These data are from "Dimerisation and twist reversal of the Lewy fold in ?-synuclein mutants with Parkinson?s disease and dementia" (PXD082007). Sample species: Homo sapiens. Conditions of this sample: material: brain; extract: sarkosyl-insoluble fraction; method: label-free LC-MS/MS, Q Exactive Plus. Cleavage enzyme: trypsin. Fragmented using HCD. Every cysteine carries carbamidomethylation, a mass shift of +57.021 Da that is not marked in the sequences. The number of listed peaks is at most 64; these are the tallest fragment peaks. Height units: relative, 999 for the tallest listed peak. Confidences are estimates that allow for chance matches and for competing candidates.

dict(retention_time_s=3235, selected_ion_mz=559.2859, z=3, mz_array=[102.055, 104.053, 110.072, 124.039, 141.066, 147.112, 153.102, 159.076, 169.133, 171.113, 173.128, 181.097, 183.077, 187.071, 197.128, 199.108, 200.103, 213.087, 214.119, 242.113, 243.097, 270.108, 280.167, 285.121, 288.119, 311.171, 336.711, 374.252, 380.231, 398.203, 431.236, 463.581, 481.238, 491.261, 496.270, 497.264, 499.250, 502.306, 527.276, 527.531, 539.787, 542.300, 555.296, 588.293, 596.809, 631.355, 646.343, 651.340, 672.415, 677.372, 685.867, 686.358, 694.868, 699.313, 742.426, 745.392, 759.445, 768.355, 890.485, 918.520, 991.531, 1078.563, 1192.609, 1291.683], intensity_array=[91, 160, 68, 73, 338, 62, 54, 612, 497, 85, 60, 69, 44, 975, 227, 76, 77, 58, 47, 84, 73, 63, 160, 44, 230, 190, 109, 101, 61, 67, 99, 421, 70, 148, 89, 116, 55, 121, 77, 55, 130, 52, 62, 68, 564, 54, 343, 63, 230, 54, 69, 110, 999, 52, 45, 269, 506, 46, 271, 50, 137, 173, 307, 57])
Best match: GETPVNSTMSIGQARK, probability 0.99
Mods: none
Calculated monoisotopic mass: 1674.8359 Da
Share of listed intensity explained: 84%
Cleavages seen: 13 of 15
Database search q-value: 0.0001
Measured neutral mass: 1674.836 Da
Order not fixed by the main ion series: G1-E2, A14-R15
Fragment ions: 102.055 is imm(E), 104.053 is imm(M), 147.112 is y1, 159.076 is a2, 169.133 is int. PV-CO, 171.113 is int. IG, 181.097 is int. TP-H2O, 187.071 is b2, 197.128 is int. PV, 199.108 is int. TP, 200.103 is int. QA, 214.119 is int. VN, 270.108 is b3-H2O, 280.167 is y5++, 288.119 is b3, 311.171 is int. PVN, 336.711 is y6++, 374.252 is y3, 380.231 is y7++, 398.203 is int. PVNS, 463.581 is y13+++, 496.270 is y9++, 497.264 is y14+++, 499.250 is int. PVNST, 502.306 is y4, 539.787 is y10++, 542.300 is y5-NH3, 588.293 is y11-NH3++, 596.809 is y11++, 646.343 is y12++, 672.415 is y6, 685.867 is y13-H2O++, 686.358 is y13-NH3++, 694.868 is y13++, 742.426 is y7-NH3, 745.392 is y14++, 759.445 is y7, 768.355 is b8-H2O, 890.485 is y8, 991.531 is y9, 1078.563 is y10, 1192.609 is y11, 1291.683 is y12